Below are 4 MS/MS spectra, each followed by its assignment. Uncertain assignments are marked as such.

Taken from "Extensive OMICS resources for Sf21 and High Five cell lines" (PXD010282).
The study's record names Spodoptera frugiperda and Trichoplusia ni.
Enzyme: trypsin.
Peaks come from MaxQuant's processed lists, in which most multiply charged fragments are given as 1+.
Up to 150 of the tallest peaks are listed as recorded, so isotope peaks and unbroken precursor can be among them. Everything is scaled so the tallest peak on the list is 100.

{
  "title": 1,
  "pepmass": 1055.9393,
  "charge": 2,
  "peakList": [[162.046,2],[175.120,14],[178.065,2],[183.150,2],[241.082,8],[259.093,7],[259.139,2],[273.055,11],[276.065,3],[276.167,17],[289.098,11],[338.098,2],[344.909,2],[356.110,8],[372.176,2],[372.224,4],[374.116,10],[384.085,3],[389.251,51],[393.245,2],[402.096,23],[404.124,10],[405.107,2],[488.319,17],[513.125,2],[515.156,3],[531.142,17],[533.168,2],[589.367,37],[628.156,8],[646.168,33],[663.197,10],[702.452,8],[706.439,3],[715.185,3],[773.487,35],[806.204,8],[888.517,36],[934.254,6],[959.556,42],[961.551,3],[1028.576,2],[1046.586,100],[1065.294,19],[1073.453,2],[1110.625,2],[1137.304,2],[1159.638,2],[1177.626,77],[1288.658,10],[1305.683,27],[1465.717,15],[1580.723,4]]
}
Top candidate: C[Pyro-carbamidomethyl]EEEDC[Carbamidomethyl]QMSADALTVLTR
Assignment confidence: fair
Peak labels: 175.120 (y1), 241.082 (int. EE-H2O), 259.093 (int. EE), 259.139 (y2-NH3), 273.055 (b2), 276.065 (int. DC[Carbamidomethyl]), 276.167 (y2), 289.098 (int. C[Carbamidomethyl]Q), 372.224 (y3-NH3), 384.085 (b3-H2O), 389.251 (y3), 402.096 (b3), 404.124 (int. DC[Carbamidomethyl]Q), 405.107 (int. EDC[Carbamidomethyl]), 488.319 (y4), 513.125 (b4-H2O), 531.142 (b4), 533.168 (int. EDC[Carbamidomethyl]Q), 589.367 (y5), 628.156 (b5-H2O), 646.168 (b5), 702.452 (y6), 773.487 (y7), 806.204 (b6), 888.517 (y8), 934.254 (b7), 959.556 (y9), 1028.576 (y10-H2O), 1046.586 (y10), 1065.294 (b8), 1177.626 (y11), 1288.658 (y12-NH3), 1305.683 (y12), 1465.717 (y13)

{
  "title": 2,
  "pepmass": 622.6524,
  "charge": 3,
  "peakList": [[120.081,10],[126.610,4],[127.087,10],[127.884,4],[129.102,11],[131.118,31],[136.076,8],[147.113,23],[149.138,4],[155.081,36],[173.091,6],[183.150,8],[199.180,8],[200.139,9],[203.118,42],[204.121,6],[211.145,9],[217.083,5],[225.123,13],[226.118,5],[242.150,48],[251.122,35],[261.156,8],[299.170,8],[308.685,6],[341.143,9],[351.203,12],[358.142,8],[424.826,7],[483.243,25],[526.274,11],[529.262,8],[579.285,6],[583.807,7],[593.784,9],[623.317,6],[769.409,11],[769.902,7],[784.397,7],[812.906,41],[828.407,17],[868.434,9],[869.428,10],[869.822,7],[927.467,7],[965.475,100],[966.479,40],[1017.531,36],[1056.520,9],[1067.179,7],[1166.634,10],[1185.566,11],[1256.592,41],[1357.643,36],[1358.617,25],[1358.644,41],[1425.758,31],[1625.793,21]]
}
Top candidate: LQGPITAEEVN[Deamidated]HMLANK
Assignment confidence: fair
Other possibilities: LQGPITAEEVNHMLAN[Deamidated]K (speculative)
Too few site-determining ions to place the modification firmly.
Peak labels (first sequence): 129.102 (y1-H2O), 147.113 (y1), 225.123 (b2-NH3), 242.150 (b2), 261.156 (y2), 299.170 (b3), 784.397 (y14(2+)), 812.906 (y15(2+)), 828.407 (y7), 868.434 (y16-NH3(2+)), 927.467 (y8), 1056.520 (y9), 1185.566 (y10), 1256.592 (y11), 1357.643 (y12), 1358.644 (y12 13C)

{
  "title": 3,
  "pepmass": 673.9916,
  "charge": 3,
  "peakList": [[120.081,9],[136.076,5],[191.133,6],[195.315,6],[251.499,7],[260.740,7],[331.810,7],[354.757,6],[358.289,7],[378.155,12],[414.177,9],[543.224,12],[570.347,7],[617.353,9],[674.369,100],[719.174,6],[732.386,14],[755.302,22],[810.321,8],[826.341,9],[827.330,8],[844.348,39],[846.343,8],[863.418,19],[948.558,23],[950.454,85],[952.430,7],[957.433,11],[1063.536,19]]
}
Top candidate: PMNAEETALLSMDDIELK
Assignment confidence: good
PTMs: none | Matched intensity: 53% | Bonds covered: 8 of 17 | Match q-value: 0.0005 | Peptide ends: one end was not made by the enzyme
Peak labels: 414.177 (b4), 543.224 (b5), 617.353 (y5), 732.386 (y6), 755.302 (b7-H2O), 826.341 (b8-H2O), 827.330 (b8-NH3), 844.348 (b8), 863.418 (y7), 950.454 (y8), 957.433 (b9), 1063.536 (y9)

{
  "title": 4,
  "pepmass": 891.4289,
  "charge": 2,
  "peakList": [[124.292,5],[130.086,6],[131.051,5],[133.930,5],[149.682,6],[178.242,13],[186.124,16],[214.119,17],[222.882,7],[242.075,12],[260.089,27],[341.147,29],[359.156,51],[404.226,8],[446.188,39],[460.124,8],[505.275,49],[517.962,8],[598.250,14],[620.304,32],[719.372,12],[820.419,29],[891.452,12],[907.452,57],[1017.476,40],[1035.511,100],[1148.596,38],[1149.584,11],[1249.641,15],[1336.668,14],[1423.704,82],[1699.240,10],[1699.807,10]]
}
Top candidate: [Carbamyl]-DTVSSTIQSTVDTTQR
Assignment confidence: good
PTMs: carbamylation on the N-terminus | Matched intensity: 75% | Bonds covered: 12 of 15 | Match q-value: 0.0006
Peak labels: 242.075 (b2-H2O), 260.089 (b2), 341.147 (b3-H2O), 359.156 (b3), 404.226 (y3), 446.188 (b4), 505.275 (y4), 620.304 (y5), 719.372 (y6), 820.419 (y7), 907.452 (y8), 1035.511 (y9), 1148.596 (y10), 1249.641 (y11), 1336.668 (y12), 1423.704 (y13)